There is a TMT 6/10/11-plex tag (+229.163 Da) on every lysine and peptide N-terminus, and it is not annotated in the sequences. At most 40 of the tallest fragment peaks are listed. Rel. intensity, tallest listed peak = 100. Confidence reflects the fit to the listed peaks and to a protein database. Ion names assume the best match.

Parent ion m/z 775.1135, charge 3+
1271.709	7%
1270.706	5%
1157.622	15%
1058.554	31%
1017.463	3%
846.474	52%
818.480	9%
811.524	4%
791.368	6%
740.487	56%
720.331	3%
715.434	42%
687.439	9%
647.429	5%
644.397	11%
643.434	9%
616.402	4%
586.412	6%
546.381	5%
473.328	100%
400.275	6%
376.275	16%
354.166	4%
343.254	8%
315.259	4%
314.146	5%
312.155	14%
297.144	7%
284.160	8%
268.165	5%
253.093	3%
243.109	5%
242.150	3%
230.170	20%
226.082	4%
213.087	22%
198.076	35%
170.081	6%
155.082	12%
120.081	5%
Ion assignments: 376.28 y1 +K | 473.33 y2 +P | 586.41 y3 +L | 643.43 y4 +G | 740.49 y5 +P | 811.52 y6 +A | 343.25 b1 +I | 400.28 b2 +G | 644.40 b4 +PF | 715.43 b5 +A | 846.47 b6 +M | 1058.55 b8 +PD | 1157.62 b9 +V | 1270.71 b10 +I | 315.26 a1 | 616.40 a4 | 687.44 a5 | 818.48 a6 | 155.08 int. GP | 213.09 int. PD | 242.15 int. IQ | 243.11 int. QN | 268.17 int. PGL | 312.16 int. PDV | 314.15 int. QNA | 120.08 imm(F) | 230.17 cleaved tag | 1271.71 b10 13C
ID: IGPFAMPDVIQNAPGLPK
Reliability: 99%
PTMs: only the fixed ones | Monoisotopic mass: 2322.3176 Da | Precursor mass error: +0.5 ppm | Intensity explained: 84% | Taxon: Drosophila melanogaster

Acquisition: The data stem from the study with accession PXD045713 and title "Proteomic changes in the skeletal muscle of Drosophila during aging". In terms of species, the sample is from Drosophila melanogaster. Conditions of this sample: run type: fraction series; strain: w1118; material: thorax (skeletal muscle), male; mixed conditions: age 1 week and 8 weeks; fraction: 13. Proteins were digested with trypsin. The instrument was Orbitrap Fusion, and the fragmentation method was HCD.